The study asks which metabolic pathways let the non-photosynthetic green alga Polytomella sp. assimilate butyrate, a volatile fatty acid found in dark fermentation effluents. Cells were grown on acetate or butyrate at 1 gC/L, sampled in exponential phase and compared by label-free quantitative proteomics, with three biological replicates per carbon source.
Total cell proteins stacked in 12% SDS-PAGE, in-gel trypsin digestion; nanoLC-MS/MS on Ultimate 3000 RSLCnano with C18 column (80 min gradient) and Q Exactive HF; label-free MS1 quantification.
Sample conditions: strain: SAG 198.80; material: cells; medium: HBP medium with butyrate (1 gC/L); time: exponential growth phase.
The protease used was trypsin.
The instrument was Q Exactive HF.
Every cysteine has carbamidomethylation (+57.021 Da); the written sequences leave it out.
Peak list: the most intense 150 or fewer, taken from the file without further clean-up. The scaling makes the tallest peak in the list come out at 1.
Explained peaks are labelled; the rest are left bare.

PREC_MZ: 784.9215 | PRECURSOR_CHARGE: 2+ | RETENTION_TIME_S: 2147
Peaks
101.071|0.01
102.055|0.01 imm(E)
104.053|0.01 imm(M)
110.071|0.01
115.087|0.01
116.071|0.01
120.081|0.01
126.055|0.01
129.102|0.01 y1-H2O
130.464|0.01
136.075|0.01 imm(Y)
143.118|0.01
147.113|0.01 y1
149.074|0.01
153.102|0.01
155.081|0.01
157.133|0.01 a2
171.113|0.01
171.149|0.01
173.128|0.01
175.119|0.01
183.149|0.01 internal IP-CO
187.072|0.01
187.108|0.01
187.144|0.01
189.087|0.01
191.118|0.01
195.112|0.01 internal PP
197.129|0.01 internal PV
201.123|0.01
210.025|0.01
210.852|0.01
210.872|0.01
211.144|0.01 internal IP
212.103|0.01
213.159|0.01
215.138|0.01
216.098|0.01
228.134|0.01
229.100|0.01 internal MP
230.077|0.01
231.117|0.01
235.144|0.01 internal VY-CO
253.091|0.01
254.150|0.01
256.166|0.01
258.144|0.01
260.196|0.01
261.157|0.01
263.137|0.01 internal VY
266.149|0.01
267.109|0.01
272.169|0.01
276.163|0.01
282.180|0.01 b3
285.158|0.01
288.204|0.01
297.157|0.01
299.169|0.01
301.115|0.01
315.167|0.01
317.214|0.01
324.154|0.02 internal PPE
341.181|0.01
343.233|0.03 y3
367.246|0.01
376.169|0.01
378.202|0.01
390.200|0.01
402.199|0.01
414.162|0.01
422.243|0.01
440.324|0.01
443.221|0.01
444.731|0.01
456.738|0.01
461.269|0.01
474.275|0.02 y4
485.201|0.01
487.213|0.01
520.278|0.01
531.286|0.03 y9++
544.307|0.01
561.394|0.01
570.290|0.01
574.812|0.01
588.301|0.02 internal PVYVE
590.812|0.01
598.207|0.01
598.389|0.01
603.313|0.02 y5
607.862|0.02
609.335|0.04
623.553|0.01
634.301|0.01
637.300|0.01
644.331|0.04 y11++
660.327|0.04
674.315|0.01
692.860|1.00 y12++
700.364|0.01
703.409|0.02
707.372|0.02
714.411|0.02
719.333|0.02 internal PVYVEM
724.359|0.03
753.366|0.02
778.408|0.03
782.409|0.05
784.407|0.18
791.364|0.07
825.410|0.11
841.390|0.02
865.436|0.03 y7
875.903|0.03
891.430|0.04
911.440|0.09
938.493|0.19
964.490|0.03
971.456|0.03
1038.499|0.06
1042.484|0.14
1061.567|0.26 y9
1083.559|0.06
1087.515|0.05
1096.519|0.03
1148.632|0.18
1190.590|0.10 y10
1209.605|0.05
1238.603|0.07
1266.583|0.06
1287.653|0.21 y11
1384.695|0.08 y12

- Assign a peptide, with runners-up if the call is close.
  {"AIPPEPVYVEMPVK": "confident, 99%"}

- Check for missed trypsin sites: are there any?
  Missed cleavages: none.